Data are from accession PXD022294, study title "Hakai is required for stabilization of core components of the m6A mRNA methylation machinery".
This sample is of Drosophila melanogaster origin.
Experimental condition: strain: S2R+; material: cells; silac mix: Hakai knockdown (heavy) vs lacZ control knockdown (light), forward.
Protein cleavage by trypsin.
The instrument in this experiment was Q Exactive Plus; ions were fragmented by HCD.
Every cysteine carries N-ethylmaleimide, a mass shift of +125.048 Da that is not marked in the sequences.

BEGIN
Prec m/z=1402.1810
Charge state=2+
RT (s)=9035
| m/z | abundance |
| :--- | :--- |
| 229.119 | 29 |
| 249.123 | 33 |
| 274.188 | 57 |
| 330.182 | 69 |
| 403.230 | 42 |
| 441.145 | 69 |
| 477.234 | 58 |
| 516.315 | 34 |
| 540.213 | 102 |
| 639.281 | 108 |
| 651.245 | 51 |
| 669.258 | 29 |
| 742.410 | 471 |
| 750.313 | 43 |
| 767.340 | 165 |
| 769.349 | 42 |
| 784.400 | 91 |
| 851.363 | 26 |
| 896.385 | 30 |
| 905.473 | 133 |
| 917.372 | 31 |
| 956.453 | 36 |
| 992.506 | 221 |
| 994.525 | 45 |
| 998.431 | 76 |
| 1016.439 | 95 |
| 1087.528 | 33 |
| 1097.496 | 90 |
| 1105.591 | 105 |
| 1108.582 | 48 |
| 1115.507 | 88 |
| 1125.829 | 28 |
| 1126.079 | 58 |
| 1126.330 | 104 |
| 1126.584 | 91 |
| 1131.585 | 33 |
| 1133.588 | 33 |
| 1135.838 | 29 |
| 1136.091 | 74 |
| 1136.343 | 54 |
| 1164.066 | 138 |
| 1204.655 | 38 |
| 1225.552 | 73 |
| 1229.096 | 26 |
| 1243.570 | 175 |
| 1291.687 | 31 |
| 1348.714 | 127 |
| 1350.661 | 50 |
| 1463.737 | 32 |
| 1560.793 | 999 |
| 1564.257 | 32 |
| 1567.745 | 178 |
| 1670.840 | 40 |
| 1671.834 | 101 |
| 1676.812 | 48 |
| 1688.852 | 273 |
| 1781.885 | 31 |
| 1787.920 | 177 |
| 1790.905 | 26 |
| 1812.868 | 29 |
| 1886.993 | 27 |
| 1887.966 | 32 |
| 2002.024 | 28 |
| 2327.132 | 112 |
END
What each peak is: 274.188 y2; 403.230 y3; 516.315 y4; 742.410 y6; 905.473 y7; 992.506 y8; 1105.591 y9; 1204.655 y10; 1291.687 y11; 1348.714 y12; 1463.737 y13; 1560.793 y14; 1688.852 y15; 1787.920 y16; 1886.993 y17; 2002.024 y18; 2327.132 y20; 1164.066 y20^2+; 249.123 b2; 477.234 b4; 917.372 b7; 1016.439 b8; 1115.507 b9; 1243.570 b10; 1670.840 y15-H2O; 1671.834 y15-NH3; 330.182 b3-H2O; 998.431 b8-H2O; 1097.496 b9-H2O; 1225.552 b10-H2O; 229.119 internal VE; 441.145 internal PCD; 540.213 internal PCDV; 639.281 internal PCDVV; 767.340 internal PCDVVQ
ID: FTVEPCDVVQPDGSVISYPELEVR
Match probability: 99%
Precursor error: +1.9 ppm; Cleavages seen: 18 of 23; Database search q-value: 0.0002; Organism: Drosophila melanogaster; Measured neutral mass: 2802.347 Da; Order not fixed by the main ion series: F1-T2, V3-E4, P5-C6, P19-E20, V23-R24